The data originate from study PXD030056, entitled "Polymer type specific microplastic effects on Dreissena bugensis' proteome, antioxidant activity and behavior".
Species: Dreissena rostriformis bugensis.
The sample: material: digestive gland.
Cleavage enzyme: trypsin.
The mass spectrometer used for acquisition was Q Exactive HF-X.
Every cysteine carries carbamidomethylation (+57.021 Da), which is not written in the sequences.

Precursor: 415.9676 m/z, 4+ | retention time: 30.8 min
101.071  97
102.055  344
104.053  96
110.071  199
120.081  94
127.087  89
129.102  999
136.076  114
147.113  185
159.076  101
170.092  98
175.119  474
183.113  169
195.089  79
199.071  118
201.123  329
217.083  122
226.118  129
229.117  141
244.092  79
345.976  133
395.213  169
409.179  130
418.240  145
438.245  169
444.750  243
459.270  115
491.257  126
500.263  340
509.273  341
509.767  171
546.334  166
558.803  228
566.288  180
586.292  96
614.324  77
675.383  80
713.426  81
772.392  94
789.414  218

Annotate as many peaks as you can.
175.119 y1, 418.240 y3, 546.334 y4, 675.383 y5, 789.414 y6, 395.213 y6^2, 444.750 y7^2, 509.273 y8^2, 558.803 y9^2, 772.392 y6-NH3, 500.263 y8-H2O^2, 614.324 y10-H2O^2, 102.055 E immonium

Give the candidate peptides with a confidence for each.
IGGTSEVEVNEKKDR
Est. probability: 99%